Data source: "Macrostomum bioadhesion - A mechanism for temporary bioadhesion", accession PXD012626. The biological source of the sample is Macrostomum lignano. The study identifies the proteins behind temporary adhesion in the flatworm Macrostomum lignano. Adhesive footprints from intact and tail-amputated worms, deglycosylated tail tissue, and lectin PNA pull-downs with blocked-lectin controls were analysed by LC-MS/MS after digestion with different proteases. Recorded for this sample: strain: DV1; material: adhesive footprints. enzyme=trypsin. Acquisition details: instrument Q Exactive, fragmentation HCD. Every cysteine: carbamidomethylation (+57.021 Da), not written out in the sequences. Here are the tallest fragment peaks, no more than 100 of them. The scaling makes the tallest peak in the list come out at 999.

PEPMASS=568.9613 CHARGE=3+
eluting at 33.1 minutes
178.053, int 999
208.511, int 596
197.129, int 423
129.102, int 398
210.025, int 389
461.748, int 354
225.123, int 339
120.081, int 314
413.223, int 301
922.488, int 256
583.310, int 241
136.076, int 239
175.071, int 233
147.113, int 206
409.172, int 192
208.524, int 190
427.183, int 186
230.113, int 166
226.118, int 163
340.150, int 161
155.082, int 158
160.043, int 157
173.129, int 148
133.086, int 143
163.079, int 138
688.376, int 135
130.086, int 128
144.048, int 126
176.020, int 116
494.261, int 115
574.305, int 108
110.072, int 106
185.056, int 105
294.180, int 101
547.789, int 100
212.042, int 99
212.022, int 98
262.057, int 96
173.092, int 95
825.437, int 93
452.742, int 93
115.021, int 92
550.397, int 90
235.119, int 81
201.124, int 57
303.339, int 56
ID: [-17.0265]-QLDSIATAPHGIHSFK
Posterior probability: 99%
Mods: cyclisation to pyroglutamate on the N-terminus
Calculated monoisotopic mass: 1703.8631 Da
Precursor error: -0.6 ppm
Intensity explained: 52%
Cleavages seen: 10 of 15
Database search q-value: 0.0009
Residues whose order the peaks leave open: Q1-L2, T7-A8, G11-S14
Peaks accounted for: y1 at 147.113, y2 at 294.180, y6 at 688.376, y7 at 825.437, y7^2 at 413.223, y8 at 922.488, y8^2 at 461.748, y10^2 at 547.789, y11^2 at 583.310, b2 at 225.123, b3 at 340.150, b4 at 427.183, y1-18 at 129.102, y1-17 at 130.086, y8-18^2 at 452.742, y11-18^2 at 574.305, b4-18 at 409.172, a2 at 197.129, internal-AT-18 at 155.082, internal-AT at 173.092, internal-SI-28 at 173.129, internal-SI at 201.124, internal-PH at 235.119, H immonium at 110.072, F immonium at 120.081